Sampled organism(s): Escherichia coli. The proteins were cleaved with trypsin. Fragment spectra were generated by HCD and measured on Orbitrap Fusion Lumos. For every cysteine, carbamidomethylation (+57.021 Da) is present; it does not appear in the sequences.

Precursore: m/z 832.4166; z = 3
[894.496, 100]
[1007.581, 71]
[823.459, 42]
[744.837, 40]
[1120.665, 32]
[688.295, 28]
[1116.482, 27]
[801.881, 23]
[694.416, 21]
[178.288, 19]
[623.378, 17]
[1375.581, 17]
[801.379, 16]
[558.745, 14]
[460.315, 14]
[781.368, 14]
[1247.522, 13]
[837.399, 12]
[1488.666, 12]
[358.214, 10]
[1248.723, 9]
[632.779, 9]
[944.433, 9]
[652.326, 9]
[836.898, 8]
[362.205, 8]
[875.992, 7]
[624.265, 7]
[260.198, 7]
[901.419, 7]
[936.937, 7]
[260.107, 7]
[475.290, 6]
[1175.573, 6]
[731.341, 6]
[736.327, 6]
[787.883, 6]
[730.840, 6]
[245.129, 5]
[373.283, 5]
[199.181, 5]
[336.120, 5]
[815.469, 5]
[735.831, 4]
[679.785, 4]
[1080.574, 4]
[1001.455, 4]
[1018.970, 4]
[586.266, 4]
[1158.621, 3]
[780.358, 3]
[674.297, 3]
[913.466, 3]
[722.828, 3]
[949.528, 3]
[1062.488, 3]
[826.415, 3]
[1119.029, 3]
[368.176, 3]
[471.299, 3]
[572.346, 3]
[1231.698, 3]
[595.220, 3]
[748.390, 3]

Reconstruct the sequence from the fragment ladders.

Neutral precursor mass: 2494.228 Da, from m/z 832.4166 at charge 3+.

y series, C-terminal residue first, counted from water plus a proton (19.018):
y2 260.198: +241.180 = possibly K + L/I
y3 373.283: +113.085 = L/I
y4 460.315: +87.032 = S
y5 623.378: +163.063 = Y
y6 694.416: +71.038 = A
y7 823.459: +129.043 = E
y8 894.496: +71.037 = A
y9 1007.581: +113.085 = L/I
y10 1120.665: +113.084 = L/I
y11 1248.723: +128.058 = Q
From the last y ion up to MH+: 1246.51 = a gap that this step does not resolve

In the b series, reading runs from the N-terminus and begins at a proton (1.007):
b? 368.176: +367.169 = a gap that this step does not resolve
b? 652.326: +284.150 = possibly Q + R
b? 781.368: +129.042 = E
b? 944.433: +163.065 = Y
b? 1001.455: +57.022 = G
b? 1116.482: +115.027 = D
b? 1247.522: +131.040 = M
b? 1375.581: +128.059 = Q
b? 1488.666: +113.085 = L/I

Result: [gap 367.169][gap 284.150]EYGDMQLLAEAYSL[gap 241.180], incomplete where a mass is shown. Each L may be isoleucine.

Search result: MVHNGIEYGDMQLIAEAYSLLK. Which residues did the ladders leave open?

Gap 367.169 -> MVH (367.168)
Gap 284.150 -> NGI (284.148)
Gap 241.180 -> LK (241.179)
Its calculated mass is 2494.224 Da, and the precursor gives 2494.228.

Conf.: confident, 99%
Marked peaks:
m/z 260.20: y2
m/z 373.28: y3
m/z 460.32: y4
m/z 623.38: y5
m/z 694.42: y6
m/z 823.46: y7
m/z 894.50: y8
m/z 1007.58: y9
m/z 1120.67: y10
m/z 1248.72: y11
m/z 368.18: b3
m/z 652.33: b6
m/z 781.37: b7
m/z 944.43: b8
m/z 1001.46: b9
m/z 1116.48: b10
m/z 558.75: b10^2
m/z 1247.52: b11
m/z 624.27: b11^2
m/z 1375.58: b12
m/z 688.30: b12^2
m/z 1488.67: b13
m/z 744.84: b13^2
m/z 801.38: b14^2
m/z 836.90: b15^2
m/z 901.42: b16^2
m/z 936.94: b17^2
m/z 1231.70: y11-17
m/z 913.47: y16-18^2
m/z 679.79: b12-17^2
m/z 735.83: b13-18^2
m/z 736.33: b13-17^2
m/z 826.42: p-18^3
m/z 260.11: int(MQ)
m/z 336.12: int(YGD)
m/z 801.88: b14^2+i
m/z 837.40: b15^2+i